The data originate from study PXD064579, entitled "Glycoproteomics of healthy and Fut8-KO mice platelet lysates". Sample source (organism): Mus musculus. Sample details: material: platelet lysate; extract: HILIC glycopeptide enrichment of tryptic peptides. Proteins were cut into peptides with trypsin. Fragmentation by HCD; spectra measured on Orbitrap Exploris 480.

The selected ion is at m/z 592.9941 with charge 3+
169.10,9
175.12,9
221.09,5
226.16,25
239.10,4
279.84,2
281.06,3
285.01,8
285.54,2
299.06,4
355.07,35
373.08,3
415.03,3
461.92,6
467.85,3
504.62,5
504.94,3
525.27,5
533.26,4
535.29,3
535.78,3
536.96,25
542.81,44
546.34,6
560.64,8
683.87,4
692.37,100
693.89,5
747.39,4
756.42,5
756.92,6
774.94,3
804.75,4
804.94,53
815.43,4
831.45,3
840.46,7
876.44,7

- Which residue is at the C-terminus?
  Arginine, R.

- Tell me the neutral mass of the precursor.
  Result 1775.960 Da; calc: (m/z − 1.00728) × 3.

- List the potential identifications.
  PAPKPSDLRPGDVSGKR
Chance of being right: 0.99

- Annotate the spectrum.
  - y_1, 175.12
- y_5, 546.34
- y_8, 815.43
- y_10++, 542.81
- y_13++, 692.37
- y_14++, 756.42
- y_15++, 804.94
- y_15+++, 536.96
- y_16++, 840.46
- y_16+++, 560.64
- b_2, 169.10
- y_13-NH3++, 683.87
- y_16-H2O++, 831.45
- internal PK, 226.16
- y_14++ M+1, 756.92